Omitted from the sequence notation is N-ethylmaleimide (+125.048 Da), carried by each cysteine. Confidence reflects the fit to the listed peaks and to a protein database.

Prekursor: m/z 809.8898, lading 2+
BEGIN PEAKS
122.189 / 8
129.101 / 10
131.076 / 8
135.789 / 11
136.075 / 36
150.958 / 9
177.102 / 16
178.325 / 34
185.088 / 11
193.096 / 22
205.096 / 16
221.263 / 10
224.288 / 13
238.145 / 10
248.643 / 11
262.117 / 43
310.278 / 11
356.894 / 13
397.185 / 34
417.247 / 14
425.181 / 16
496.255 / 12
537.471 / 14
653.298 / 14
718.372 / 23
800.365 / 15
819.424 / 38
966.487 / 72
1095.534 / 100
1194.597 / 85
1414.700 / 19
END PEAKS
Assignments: 417.25 (y4), 718.37 (y7 +TAE), 819.42 (y8 +T), 966.49 (y9 +F), 1095.53 (y10 +E), 1194.60 (y11 +V), 1414.70 (y13 +GY), 205.10 (b2 +GF), 262.12 (b3 +G), 425.18 (b4 +Y), 653.30 (b6 +VE), 800.37 (b7 +F), 129.10 (y1-H2O), 177.10 (a2), 397.19 (a4), 136.08 (immonium Y)
Likeliest peptide: GFGYVEFTTAEAAQK
Confidence: 0.99
Chemical formula: C74H107N17O24
Precursor mass error: -1.5 ppm
Matched intensity: 74%
Cleavages seen: 8 of 14
Measured neutral mass: 1617.765 Da
Stretches of unproven order: G1-F2, T9-E11, A12-K15

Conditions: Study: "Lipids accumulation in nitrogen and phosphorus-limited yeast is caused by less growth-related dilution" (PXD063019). The study covers Yarrowia lipolytica and Rhodotorula toruloides. Digest: trypsin. Acquired with HCD fragmentation.